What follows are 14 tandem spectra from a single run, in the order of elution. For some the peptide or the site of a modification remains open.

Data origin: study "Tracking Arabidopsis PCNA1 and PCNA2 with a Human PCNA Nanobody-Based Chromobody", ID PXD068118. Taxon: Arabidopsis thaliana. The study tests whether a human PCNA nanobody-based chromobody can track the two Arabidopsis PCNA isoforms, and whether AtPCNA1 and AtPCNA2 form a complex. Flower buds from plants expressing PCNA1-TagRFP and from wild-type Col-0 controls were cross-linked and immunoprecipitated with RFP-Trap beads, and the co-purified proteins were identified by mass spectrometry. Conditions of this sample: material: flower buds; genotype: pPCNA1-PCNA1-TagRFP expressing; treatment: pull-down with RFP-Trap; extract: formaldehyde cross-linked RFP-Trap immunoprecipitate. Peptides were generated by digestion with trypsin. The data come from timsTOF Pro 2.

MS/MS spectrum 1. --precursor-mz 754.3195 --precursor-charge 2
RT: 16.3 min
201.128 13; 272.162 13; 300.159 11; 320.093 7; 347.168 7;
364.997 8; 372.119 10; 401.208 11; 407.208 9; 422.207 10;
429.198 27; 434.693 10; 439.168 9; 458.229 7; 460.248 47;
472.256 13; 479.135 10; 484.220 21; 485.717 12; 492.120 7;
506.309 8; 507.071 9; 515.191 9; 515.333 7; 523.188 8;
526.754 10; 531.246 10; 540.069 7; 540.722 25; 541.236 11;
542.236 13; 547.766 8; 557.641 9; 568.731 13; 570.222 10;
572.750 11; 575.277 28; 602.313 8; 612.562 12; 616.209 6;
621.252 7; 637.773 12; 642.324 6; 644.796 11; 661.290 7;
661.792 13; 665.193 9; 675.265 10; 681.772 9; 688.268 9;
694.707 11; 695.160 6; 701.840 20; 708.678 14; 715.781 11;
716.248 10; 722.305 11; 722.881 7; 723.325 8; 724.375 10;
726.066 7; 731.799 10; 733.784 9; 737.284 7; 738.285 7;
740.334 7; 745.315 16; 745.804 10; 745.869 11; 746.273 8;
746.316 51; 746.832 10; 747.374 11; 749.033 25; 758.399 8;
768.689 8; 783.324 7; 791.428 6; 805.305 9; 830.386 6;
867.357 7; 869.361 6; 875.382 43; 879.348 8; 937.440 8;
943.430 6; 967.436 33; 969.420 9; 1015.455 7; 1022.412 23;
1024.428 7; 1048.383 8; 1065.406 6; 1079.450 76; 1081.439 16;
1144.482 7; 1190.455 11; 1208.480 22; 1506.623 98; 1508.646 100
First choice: DAIEGM[+15.9949]N[+0.9840]GQDLDGR, highly likely or DAIEGM[+15.9949]NGQ[+0.9840]DLDGR, less likely
The peaks do not settle the modification site.
PTMs: oxidation on M6 and deamidation on N7; Error: -0.8 ppm; Share of listed intensity explained: 27%
Fragment annotation (top candidate):
y3: 347.17
y4: 460.25
y5: 575.28
y8: 875.38
y9: 1022.41
y10: 1079.45
y11: 1208.48
y12(2+): 661.29
b3: 300.16
b4: 429.20
b8: 805.31
b10: 1048.38
y11-CH4SO: 1144.48
y11-H2O: 1190.46
b9-CH4SO: 869.36
a3: 272.16
p-H2O(2+): 745.32
p-NH3(2+): 745.80
int GM[+15.9949]N[+0.9840]: 320.09

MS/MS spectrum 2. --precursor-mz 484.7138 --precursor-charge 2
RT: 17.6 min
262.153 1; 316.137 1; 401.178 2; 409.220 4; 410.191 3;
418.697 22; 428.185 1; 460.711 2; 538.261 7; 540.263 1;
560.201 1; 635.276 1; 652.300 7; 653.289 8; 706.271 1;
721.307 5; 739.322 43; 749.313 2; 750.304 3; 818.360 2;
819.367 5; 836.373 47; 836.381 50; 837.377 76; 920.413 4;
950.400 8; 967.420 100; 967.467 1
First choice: MPSN[+0.9840]EFSR, about even or MPSNEFSR selected as M+1, less likely
The extra dalton could be deamidation or an isotope peak.
Fragment annotation (top candidate):
y2: 262.15
y3: 409.22
y4: 538.26
y5: 653.29
y7: 837.38
b3: 316.14
b5: 560.20
y5-H2O: 635.28
y7-H2O: 819.37
y7-H2O(2+): 410.19

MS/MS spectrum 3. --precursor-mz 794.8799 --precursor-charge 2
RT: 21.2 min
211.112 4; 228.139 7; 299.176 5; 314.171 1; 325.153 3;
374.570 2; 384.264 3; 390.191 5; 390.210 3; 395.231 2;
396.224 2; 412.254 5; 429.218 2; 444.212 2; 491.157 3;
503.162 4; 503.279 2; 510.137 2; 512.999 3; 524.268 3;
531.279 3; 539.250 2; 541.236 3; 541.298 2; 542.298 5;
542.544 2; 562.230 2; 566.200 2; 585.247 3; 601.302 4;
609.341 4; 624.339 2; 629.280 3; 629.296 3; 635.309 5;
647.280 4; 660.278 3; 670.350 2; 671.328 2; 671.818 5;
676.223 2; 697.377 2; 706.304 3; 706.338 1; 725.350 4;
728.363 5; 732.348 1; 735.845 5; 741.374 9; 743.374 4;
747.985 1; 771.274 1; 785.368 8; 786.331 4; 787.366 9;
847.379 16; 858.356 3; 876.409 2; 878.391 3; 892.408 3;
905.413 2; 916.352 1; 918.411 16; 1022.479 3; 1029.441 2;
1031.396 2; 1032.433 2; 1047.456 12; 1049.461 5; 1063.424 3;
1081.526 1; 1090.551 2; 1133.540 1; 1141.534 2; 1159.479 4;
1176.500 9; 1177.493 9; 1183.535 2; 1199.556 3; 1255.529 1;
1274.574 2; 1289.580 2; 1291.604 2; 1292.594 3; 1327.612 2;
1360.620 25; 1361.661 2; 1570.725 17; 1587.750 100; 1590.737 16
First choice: VQALEEAN[+0.9840]NDLENK selected as M+1, highly likely
PTMs: deamidation on N8; Share of listed intensity explained: 55%
Fragment annotation:
y3: 390.19
y4: 503.28
y6: 732.35
y7: 847.38
y8: 918.41
y9: 1047.46
y10: 1176.50
y11: 1289.58
y12: 1360.62
b3: 299.18
b4: 412.25
b5: 541.30
b6: 670.35
b7: 741.37
b12: 1327.61
y9-H2O: 1029.44
y10-NH3: 1159.48
y12-H2O(2+): 671.82
y13-H2O(2+): 735.85
b4-NH3: 395.23
b5-NH3: 524.27
p-H2O(2+): 785.37
p: 1587.75
int ALE: 314.17
b5 M+1: 542.30
y10 M+1: 1177.49

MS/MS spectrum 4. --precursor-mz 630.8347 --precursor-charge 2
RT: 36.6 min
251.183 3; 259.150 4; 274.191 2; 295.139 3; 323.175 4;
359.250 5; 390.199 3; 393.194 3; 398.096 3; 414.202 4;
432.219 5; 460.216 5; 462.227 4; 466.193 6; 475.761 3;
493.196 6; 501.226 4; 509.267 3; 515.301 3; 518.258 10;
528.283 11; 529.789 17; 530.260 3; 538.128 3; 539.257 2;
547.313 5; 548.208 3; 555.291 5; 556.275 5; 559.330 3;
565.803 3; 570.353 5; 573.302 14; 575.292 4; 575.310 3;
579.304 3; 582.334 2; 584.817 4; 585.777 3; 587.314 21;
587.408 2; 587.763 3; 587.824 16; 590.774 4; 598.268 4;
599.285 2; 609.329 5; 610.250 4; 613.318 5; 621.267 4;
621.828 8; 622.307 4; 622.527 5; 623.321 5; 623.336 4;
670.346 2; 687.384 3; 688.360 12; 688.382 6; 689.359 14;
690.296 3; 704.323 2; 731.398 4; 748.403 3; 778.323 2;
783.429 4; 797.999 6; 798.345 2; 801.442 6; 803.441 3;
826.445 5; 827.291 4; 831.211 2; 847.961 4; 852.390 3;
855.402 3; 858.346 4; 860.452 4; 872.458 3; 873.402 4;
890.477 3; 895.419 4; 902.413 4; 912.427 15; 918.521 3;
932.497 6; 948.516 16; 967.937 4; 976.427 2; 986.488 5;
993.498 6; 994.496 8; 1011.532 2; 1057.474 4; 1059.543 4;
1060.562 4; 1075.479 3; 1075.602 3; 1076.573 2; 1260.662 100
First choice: SPQFLGLQN[+0.9840]QK, more likely than not or SPQFLGLQNQ[+0.9840]K, less likely
The peaks do not settle the modification site.
Fragment annotation (top candidate):
y3: 390.20
y4: 518.26
y6: 688.36
y7: 801.44
y8: 948.52
y9: 1076.57
y10(2+): 587.31
b4: 460.22
b5: 573.30
b9: 986.49
y4-NH3: 501.23
y9-NH3: 1059.54
b3-H2O: 295.14
b5-H2O: 555.29
b5-NH3: 556.28
p-H2O(2+): 621.83
p: 1260.66

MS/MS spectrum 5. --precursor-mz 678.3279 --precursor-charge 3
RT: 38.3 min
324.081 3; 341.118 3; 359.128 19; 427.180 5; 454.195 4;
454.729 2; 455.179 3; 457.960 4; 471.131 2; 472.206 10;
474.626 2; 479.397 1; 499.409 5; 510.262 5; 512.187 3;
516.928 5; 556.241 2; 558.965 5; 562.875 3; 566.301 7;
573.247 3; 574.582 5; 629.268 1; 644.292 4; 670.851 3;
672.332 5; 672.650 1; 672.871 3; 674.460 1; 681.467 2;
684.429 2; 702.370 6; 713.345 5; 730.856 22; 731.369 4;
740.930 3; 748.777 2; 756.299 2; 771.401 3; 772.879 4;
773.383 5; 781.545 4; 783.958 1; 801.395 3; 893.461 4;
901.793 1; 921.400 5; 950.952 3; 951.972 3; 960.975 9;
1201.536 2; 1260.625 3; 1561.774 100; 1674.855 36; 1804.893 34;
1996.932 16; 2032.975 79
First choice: NN[+0.9840]EITAEEITERDEGALK, more likely than not or N[+0.9840]NEITAEEITERDEGALK, less likely
The peaks do not settle the modification site.
Fragment annotation (top candidate):
y10(2+): 566.30
y11: 1260.63
y13(2+): 730.86
y14: 1561.77
y15: 1674.86
b4: 472.21
b5: 573.25
b6: 644.29
y7-NH3: 771.40
y14-NH3(2+): 772.88
y16-H2O(2+): 893.46
y17-H2O(2+): 950.95
b4-H2O: 454.20
b4-NH3: 455.18
b7-NH3: 756.30
p-H2O(3+): 672.33
p-NH3(3+): 672.65
p: 2032.98
y14-NH3(2+) M+1: 773.38

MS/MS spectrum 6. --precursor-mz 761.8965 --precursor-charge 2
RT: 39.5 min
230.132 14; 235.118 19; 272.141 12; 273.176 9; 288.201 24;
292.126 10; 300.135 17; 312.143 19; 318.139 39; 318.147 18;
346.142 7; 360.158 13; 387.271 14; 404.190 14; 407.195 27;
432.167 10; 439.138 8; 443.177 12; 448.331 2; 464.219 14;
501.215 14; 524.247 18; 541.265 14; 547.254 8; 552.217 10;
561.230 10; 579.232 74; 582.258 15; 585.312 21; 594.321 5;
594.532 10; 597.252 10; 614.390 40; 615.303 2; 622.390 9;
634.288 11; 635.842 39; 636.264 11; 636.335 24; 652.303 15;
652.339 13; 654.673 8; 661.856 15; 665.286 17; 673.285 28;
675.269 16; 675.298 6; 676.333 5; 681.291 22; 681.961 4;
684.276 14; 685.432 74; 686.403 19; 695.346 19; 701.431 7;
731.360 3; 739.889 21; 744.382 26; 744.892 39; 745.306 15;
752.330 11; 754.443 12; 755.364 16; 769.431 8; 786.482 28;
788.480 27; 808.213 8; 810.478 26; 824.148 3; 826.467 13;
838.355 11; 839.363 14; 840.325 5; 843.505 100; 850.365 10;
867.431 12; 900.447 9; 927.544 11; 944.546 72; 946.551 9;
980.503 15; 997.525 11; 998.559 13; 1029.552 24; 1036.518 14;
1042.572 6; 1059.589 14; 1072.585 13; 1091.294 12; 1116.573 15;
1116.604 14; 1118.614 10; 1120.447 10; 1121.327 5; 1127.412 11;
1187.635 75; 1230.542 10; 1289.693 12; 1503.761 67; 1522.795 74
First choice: FSTAGDTGTANIVLR, more likely than not
Fragment annotation:
y2: 288.20
y3: 387.27
y5: 614.39
y6: 685.43
y7: 786.48
y8: 843.51
y9: 944.55
y10: 1059.59
y11: 1116.60
y12: 1187.64
y12(2+): 594.32
b4: 407.20
b5: 464.22
b6: 579.23
b9: 838.36
y8-NH3: 826.47
y9-NH3: 927.54
y10-NH3: 1042.57
y12-H2O(2+): 585.31
y13-H2O(2+): 635.84
y13-NH3(2+): 636.34
b3-H2O: 318.15
b6-H2O: 561.23

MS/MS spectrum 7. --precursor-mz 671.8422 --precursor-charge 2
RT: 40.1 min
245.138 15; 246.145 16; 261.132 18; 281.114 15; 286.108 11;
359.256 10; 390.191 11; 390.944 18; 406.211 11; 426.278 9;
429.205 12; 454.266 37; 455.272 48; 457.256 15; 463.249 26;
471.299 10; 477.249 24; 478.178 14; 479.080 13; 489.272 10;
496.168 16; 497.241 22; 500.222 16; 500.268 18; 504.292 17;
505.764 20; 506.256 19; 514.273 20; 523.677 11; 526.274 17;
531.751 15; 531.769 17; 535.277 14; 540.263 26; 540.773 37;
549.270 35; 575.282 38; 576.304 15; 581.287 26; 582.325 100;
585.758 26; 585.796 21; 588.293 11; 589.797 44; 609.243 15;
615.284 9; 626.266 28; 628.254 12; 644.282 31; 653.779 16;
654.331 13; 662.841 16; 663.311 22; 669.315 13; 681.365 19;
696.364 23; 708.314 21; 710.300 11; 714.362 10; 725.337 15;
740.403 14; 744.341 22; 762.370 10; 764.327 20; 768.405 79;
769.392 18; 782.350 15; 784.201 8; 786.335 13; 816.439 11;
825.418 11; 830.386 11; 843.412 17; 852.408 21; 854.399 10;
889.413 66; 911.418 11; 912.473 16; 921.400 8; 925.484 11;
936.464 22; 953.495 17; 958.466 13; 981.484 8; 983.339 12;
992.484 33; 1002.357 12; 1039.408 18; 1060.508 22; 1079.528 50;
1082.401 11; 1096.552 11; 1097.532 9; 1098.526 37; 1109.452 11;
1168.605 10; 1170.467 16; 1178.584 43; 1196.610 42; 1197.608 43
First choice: SPVAVQWGQGSVQ, almost certain
PTMs: none; Error: +1.6 ppm; Share of listed intensity explained: 34%
Fragment annotation:
y2: 246.15
y4: 390.19
y6: 575.28
y8: 889.41
b5: 454.27
b6: 582.33
b7: 768.41
b8: 825.42
b9: 953.50
b11: 1097.53
b12: 1196.61
y7-NH3: 744.34
b9-NH3: 936.46
b10-H2O: 992.48
b11-H2O: 1079.53
b12-H2O: 1178.58
a9: 925.48
a12: 1168.61
p-H2O(2+): 662.84
int QWGQ: 500.22
b12 M+1: 1197.61

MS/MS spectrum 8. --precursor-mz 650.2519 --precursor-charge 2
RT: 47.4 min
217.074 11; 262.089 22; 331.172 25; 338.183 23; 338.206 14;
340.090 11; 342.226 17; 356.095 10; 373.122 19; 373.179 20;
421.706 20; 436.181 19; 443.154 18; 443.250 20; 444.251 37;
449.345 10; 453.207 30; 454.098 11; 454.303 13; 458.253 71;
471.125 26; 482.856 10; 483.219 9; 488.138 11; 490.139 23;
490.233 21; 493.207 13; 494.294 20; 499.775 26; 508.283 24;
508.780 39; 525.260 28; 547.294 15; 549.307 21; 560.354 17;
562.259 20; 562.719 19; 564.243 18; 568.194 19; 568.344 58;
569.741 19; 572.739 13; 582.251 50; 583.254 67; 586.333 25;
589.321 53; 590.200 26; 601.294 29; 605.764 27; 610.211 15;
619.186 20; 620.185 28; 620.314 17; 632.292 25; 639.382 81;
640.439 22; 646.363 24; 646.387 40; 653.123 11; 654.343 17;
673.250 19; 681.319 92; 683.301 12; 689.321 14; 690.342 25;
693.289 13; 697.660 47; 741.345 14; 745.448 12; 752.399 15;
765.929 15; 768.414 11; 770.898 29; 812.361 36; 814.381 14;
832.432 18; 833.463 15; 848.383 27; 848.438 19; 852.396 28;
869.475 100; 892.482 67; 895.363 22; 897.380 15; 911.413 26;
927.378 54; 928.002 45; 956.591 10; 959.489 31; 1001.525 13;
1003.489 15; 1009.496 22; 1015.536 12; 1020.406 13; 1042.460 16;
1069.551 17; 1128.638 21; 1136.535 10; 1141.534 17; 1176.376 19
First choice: NM[+15.9949]Q[-17.0265]DMVEDYR, more likely than not
Fragment annotation:
y2: 338.18
y3: 453.21
y4: 582.25
y5: 681.32
y6: 812.36
y7: 927.38
b2: 262.09
b3: 373.12
b4: 488.14
b5: 619.19
y3-NH3: 436.18
y4-H2O: 564.24
y8-H2O: 1020.41
b3-NH3: 356.10
b4-NH3: 471.13

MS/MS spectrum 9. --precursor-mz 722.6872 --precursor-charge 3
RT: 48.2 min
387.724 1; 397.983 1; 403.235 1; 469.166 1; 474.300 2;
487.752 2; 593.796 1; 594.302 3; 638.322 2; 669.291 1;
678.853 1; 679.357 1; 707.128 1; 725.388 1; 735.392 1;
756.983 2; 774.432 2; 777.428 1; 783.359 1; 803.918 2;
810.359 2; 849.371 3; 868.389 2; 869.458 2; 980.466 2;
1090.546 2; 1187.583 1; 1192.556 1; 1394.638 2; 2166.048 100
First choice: DIDSEHLGIPDAEYHSIVR, highly likely
PTMs: none; Error: +0.4 ppm; Share of listed intensity explained: 83%
Fragment annotation:
y4: 474.30
y6: 774.43
y6(2+): 387.72
y8(2+): 487.75
y10(2+): 593.80
y12(2+): 678.85
y13(2+): 735.39
y14(2+): 803.92
b7: 810.36
b9: 980.47
b11: 1192.56
b8-H2O: 849.37
p: 2166.05
y12(2+) M+1: 679.36

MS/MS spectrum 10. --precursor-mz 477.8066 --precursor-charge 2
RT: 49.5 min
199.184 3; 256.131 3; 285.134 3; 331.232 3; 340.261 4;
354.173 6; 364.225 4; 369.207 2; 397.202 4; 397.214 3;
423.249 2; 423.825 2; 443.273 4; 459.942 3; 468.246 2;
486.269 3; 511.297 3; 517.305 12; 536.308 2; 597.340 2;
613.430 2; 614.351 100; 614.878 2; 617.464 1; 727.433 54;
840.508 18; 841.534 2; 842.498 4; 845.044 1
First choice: LLLLQPEK selected as M+1, less likely
Fragment annotation:
y5: 614.35
y6: 727.43
y6(2+): 364.23
y7: 840.51
b3: 340.26
a2: 199.18
int LQPE: 468.25

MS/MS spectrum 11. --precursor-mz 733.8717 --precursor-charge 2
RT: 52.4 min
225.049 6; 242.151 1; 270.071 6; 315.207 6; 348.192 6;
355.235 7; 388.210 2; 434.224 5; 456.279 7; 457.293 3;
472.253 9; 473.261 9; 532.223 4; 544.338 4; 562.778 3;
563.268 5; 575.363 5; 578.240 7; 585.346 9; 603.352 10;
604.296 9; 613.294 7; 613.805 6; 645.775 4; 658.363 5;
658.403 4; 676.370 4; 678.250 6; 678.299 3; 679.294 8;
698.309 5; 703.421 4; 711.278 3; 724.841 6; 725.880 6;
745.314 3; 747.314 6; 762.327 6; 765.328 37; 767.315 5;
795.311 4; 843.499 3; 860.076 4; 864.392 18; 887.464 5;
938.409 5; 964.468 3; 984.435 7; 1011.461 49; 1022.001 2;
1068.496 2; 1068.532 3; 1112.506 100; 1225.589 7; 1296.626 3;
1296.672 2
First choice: GLAITFVASASDSEV, highly likely
PTMs: none; Error: -0.8 ppm; Share of listed intensity explained: 56%
Fragment annotation:
y8: 765.33
y9: 864.39
y10: 1011.46
y11: 1112.51
y12: 1225.59
y13: 1296.63
b3: 242.15
b4: 355.24
b5: 456.28
b6: 603.35
y8-H2O: 747.31
b6-H2O: 585.35
int TFV: 348.19

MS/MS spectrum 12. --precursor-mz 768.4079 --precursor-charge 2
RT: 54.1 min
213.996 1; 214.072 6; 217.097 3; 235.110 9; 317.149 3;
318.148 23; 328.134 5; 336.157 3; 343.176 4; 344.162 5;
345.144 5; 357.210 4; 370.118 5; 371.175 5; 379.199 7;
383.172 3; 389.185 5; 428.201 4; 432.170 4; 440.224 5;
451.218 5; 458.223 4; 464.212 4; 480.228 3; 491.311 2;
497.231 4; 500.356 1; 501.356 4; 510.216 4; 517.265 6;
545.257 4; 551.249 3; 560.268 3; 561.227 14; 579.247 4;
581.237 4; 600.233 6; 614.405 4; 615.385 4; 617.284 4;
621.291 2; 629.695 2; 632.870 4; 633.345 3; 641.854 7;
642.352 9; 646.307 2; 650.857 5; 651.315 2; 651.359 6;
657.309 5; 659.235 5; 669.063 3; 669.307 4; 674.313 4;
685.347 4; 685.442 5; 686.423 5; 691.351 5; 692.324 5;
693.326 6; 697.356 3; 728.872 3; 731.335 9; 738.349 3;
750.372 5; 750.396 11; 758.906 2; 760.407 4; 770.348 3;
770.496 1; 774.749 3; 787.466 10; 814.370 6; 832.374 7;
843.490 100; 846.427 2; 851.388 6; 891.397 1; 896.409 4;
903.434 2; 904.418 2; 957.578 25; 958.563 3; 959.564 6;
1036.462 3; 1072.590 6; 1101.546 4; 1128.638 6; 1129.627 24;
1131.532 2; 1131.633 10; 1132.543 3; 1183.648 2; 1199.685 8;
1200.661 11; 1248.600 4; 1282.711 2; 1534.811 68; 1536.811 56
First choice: FSTAGDIGTAN[+0.9840]IVLR, highly likely
PTMs: deamidation on N11; Error: +1.4 ppm; Share of listed intensity explained: 30%
Fragment annotation:
y4: 500.36
y5: 615.39
y6: 686.42
y7: 787.47
y9: 957.58
y10: 1072.59
y11: 1129.63
y12: 1200.66
y13(2+): 651.36
b2: 235.11
b3: 336.16
b5: 464.21
b6: 579.25
b7: 692.32
b11: 1036.46
b13: 1248.60
y12-NH3: 1183.65
y13-H2O(2+): 642.35
b2-H2O: 217.10
b3-H2O: 318.15
b4-H2O: 389.19
b6-H2O: 561.23
b7-H2O: 674.31
b8-H2O: 731.34
b9-H2O: 832.37
b10-H2O: 903.43
b12-H2O: 1131.53
a6: 551.25
int STAG: 317.15
int TAGD: 345.14

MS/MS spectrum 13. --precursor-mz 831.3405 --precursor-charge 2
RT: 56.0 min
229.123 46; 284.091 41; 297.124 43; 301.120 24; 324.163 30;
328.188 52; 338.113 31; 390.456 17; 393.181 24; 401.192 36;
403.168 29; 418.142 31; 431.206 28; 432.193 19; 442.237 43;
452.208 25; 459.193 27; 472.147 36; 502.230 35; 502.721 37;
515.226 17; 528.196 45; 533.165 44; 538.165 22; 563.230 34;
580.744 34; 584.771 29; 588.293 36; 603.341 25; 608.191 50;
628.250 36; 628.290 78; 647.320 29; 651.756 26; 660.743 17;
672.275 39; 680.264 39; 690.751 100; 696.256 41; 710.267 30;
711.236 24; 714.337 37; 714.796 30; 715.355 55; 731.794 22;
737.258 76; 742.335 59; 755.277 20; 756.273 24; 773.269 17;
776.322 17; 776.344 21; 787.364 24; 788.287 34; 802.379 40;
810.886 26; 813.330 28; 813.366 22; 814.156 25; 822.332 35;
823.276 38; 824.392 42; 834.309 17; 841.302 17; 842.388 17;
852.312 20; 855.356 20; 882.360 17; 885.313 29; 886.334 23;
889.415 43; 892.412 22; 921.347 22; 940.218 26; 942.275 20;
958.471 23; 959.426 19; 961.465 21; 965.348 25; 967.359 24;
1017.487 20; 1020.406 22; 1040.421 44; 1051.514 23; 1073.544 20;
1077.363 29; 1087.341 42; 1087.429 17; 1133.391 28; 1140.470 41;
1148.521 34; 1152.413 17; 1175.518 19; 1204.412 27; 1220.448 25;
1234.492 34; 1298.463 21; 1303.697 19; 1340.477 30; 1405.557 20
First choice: DLVNDANFDC[+57.0215]SSTGF, about even
Fragment annotation:
y7: 773.27
y11: 1220.45
b3: 328.19
b4: 442.24
b6: 628.29
b7: 742.34
b8: 889.42
y4-H2O: 393.18
y7-H2O: 755.28
y10-H2O: 1087.43
b11-NH3: 1234.49
a7: 714.34
p-H2O(2+): 822.33

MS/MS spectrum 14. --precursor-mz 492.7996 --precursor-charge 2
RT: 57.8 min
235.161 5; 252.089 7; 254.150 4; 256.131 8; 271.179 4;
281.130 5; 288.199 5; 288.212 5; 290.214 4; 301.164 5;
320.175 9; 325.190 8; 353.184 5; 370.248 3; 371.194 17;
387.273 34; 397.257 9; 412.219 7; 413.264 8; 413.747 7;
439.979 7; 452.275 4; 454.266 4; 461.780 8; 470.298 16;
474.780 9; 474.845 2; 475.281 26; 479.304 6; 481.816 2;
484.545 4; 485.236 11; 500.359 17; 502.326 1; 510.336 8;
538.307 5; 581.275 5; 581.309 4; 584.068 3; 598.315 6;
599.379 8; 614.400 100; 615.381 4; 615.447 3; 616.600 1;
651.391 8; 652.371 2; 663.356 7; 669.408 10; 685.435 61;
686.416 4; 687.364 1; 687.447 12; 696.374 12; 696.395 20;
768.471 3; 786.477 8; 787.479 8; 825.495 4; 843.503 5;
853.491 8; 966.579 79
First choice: LAN[+0.9840]ANLVLR, highly likely
PTMs: deamidation on N3; Error: +8.4 ppm; Share of listed intensity explained: 39%
Fragment annotation:
y2: 288.20
y3: 387.27
y4: 500.36
y5: 614.40
y6: 685.44
b4: 371.19
b5: 485.24
b6: 598.32
y2-NH3: 271.18
y3-NH3: 370.25
b4-H2O: 353.18